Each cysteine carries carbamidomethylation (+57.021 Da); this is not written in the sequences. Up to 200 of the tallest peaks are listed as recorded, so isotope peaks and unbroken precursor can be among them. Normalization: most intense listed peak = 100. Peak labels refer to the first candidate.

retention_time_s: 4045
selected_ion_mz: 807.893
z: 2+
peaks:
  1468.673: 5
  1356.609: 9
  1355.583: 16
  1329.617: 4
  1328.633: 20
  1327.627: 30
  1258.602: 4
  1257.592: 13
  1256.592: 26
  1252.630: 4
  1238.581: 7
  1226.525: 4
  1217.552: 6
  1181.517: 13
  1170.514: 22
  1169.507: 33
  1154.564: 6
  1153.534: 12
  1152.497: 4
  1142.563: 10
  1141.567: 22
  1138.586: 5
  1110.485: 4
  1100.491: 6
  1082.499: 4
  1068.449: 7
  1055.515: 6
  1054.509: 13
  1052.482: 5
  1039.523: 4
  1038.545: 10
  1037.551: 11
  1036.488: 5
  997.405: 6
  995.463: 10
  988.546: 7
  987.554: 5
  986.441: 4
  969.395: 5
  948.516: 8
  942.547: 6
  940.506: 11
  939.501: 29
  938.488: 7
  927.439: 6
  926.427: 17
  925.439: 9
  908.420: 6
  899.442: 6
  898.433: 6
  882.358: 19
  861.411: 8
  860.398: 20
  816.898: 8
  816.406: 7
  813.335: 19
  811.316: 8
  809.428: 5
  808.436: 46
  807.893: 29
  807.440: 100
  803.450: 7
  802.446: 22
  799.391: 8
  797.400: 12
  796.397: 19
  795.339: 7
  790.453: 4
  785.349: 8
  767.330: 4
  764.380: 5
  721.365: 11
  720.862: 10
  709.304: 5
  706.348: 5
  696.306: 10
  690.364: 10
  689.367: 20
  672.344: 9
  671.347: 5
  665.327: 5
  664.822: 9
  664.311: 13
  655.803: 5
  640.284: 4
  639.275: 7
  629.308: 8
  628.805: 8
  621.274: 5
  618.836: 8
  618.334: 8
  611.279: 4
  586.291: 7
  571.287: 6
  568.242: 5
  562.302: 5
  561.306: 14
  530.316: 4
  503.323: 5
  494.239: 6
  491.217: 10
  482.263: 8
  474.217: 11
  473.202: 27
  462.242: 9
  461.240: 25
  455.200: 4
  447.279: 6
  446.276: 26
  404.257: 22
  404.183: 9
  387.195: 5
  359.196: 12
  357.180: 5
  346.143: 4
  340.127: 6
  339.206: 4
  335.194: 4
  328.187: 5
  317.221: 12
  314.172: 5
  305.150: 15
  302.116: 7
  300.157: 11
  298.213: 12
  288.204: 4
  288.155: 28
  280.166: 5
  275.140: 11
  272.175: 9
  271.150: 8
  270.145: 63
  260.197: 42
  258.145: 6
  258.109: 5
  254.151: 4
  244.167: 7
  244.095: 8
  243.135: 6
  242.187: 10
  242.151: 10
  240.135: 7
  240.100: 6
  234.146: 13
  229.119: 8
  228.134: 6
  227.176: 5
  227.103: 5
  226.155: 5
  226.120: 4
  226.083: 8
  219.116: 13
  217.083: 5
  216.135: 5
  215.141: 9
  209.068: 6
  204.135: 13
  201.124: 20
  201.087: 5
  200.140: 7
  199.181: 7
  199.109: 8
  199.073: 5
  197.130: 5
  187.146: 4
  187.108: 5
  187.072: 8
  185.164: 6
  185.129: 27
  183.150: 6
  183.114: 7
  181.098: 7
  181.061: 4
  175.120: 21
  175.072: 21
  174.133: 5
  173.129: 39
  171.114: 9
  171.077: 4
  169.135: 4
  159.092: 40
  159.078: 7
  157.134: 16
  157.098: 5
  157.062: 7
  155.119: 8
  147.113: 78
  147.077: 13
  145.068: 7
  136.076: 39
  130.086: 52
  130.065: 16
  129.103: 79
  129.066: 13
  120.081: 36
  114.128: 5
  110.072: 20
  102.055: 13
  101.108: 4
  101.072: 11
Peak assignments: 129.103: y1-H2O, 147.113: y1, 270.145: b3-H2O, 130.086: y1-NH3, 260.197: y2, 159.092: imm. W, 173.129: int(SL-CO), 1169.507: b11, 1327.627: y11, 939.501: y7, 807.893: parent^2, 288.155: b3, 185.129: int(LA), 446.276: y3, 1256.592: y10, 1141.567: y9, 1170.514: b11+i, 802.446: y6, 175.072: b2, 201.124: int(SL), 110.072: imm. H, 689.367: y5, 1328.633: y11+i, 813.335: b8, 926.427: b9, 157.134: int(LA-CO), 1355.583: b12, 561.306: y4, 1257.592: y10+i, 147.077: a2, 664.311: y11^2, 359.196: b4, 300.157: int(LAD), 101.072: imm. Q, 474.217: b5, 721.365: y12^2+i, 940.506: y7+i, 720.862: y12^2, 242.187: y2-H2O, 242.151: int(LQ), 1142.563: y9+i, 690.364: y5+i, 672.344: y5-NH3, 628.805: y10^2, 629.308: y10^2+i, 244.095: int(QD), 271.150: b3-H2O+i, 187.072: int(AD), 799.391: parent-NH3^2, 159.078: int(AD-CO), 1238.581: y10-H2O, 183.114: int(SL-H2O), 157.062: b2-H2O, 795.339: b8-H2O, 302.116: int(DW), 803.450: y6+i, 447.279: y3+i, 898.433: a9, 908.420: b9-H2O, 494.239: int(DHLQ), 899.442: a9+i, 340.127: int(SDH), 571.287: y9^2, 1036.488: b10-H2O, 1468.673: b13, 655.803: y11-NH3^2, 671.347: y5-H2O, 174.133: int(SL-CO)+i, 764.380: y13^2, 1258.602: y10+2i, 1152.497: b11-NH3, 101.108: imm. K
Top candidate: SSLADSDHLQDWLK
P(correct): 99%
Mods: none; Molecular formula: C70H107N19O25; Bond coverage: 12 of 13; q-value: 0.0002; Observed mass: 1613.771 Da; Stretches of unproven order: S6-D7

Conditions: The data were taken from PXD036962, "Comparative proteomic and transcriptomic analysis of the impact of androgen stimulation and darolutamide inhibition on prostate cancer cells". Sample origin: Homo sapiens. Peptides were generated by digestion with trypsin. Fragment spectra were generated by HCD and measured on Q Exactive Plus.